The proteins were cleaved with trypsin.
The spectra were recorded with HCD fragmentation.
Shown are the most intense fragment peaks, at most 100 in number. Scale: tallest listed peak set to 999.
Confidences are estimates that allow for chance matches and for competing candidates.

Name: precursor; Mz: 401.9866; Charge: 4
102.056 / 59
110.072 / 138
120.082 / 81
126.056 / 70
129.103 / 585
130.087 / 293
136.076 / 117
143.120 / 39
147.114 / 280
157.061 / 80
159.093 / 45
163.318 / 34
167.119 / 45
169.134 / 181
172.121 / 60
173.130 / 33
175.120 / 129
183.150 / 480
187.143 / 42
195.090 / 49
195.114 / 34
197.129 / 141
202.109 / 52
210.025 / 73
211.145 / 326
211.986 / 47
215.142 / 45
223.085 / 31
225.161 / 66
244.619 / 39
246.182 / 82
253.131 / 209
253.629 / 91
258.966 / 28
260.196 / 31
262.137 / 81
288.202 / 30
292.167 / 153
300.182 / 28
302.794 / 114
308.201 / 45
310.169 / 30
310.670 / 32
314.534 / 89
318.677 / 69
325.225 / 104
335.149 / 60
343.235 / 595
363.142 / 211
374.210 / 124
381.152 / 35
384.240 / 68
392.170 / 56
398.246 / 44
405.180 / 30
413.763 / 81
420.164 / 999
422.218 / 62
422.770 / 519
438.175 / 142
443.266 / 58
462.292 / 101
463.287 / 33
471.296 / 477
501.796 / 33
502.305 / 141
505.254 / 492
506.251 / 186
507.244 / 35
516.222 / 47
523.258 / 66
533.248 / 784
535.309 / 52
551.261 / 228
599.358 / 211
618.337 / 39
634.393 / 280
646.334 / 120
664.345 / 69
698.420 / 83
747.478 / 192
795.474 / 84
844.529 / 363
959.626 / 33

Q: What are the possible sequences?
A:
- ENHGLLPPLYKPVK, very strong, 99%

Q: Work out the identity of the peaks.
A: 102.056: a1; 110.072: immonium H; 129.103: y1-18; 130.087: y1-17; 136.076: immonium Y; 147.114: y1; 167.119: internal PP-28; 169.134: internal PV-28; 172.121: y3^2; 183.150: internal LP-28; 195.090: internal HG; 195.114: internal PP; 197.129: internal PV; 211.145: internal LP; 246.182: y2; 292.167: internal YK; 314.534: y8^3; 325.225: y3-18; 343.235: y3; 363.142: b3-18; 374.210: internal PLY; 381.152: b3; 420.164: b4-18; 422.218: internal NHGL; 422.770: y7^2; 438.175: b4; 471.296: y8^2; 502.305: internal PLYK; 533.248: b5-18; 551.261: b5; 599.358: internal PPLYK; 634.393: y5; 646.334: b6-18; 664.345: b6; 747.478: y6; 844.529: y7